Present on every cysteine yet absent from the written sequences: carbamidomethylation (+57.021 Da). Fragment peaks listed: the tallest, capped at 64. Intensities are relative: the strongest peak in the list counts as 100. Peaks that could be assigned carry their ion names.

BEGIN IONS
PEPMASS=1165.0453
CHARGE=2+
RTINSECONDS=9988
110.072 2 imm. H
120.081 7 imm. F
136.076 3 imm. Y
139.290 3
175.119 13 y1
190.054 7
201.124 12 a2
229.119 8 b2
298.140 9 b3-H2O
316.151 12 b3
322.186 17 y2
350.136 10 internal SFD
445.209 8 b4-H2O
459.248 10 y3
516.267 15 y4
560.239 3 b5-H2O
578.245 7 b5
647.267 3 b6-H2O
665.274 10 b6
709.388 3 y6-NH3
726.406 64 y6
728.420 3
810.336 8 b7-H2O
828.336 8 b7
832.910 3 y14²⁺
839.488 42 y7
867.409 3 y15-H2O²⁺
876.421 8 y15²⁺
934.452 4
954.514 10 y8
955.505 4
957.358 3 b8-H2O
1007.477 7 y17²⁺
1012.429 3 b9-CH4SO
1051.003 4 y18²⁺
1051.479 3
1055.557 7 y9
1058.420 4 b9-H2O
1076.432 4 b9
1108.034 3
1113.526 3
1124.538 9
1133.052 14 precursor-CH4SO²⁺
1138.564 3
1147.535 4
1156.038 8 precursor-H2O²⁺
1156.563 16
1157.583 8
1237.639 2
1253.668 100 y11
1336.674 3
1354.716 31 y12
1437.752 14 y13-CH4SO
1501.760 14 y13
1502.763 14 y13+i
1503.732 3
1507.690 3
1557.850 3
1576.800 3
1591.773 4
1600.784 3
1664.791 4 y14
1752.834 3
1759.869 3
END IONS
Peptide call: DLSFDSYM[Oxidation]TPTTDLPLGHFR
Probability: 99%
Elemental formula: C104H153N25O34S | Precursor mass error: +1.2 ppm | Backbone bonds with an ion: 15 of 19 | Measured neutral mass: 2328.076 Da | Order not fixed by the main ion series: D1-L2, F4-D5, P10-T11, P15-L16

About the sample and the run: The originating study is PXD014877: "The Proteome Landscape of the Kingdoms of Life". Automated in-StageTip (PreOmics iST) lysis, reduction and alkylation at 95 °C, trypsin/LysC digestion; eukaryotic peptides fractionated into 8 high-pH reversed-phase fractions; nanoLC on uPAC micropillar columns, label-free DDA on Q Exactive HF-X. Experimental condition: organism: Gallus gallus; fraction: high-pH fraction 7. Proteins were proteolysed with trypsin. Tandem mass spectra were obtained by HCD.